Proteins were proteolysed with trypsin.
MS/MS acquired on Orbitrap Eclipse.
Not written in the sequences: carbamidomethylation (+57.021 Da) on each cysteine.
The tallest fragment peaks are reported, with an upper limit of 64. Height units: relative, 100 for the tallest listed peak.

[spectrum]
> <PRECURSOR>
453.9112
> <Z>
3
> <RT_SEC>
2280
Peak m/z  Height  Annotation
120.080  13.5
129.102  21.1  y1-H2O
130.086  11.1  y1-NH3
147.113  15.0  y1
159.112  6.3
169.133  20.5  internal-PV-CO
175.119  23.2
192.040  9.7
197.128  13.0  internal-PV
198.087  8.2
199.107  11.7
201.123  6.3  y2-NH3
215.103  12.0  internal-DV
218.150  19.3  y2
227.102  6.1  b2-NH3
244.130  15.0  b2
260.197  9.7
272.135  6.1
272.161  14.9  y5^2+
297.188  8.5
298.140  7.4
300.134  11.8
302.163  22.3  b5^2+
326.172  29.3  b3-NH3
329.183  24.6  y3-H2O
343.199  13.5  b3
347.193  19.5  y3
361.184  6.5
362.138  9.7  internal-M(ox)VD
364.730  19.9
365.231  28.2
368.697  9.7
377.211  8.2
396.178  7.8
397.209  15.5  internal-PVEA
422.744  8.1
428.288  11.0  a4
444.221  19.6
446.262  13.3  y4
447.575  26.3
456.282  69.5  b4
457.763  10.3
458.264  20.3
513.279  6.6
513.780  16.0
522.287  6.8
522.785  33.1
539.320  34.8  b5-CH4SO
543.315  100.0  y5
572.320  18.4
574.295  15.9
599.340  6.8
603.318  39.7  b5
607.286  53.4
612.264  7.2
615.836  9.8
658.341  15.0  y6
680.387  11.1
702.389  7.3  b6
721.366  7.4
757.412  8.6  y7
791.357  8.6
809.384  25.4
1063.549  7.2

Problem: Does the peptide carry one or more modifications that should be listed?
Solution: Yes, it carries oxidation on M5.

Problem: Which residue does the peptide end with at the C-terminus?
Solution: That is lysine (K).

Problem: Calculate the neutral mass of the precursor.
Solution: 1358.712 Da. Working: subtract the proton mass 1.00728 from the m/z, then multiply by 3.

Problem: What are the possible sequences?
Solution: KDVIM(ox)VDPVEAK (very strong)

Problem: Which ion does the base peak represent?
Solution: m/z 543.315, ion y5, the last 5 residues (PVEAK), charge 1+.

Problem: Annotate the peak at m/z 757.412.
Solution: The ion observed at m/z 757.412 is y7. It represents the last 7 residues (VDPVEAK), charge 1+.

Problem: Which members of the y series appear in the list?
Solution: y1, y2, y3, y4, y5, y6 and y7.

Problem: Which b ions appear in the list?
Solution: b2, b3, b4, b5 and b6.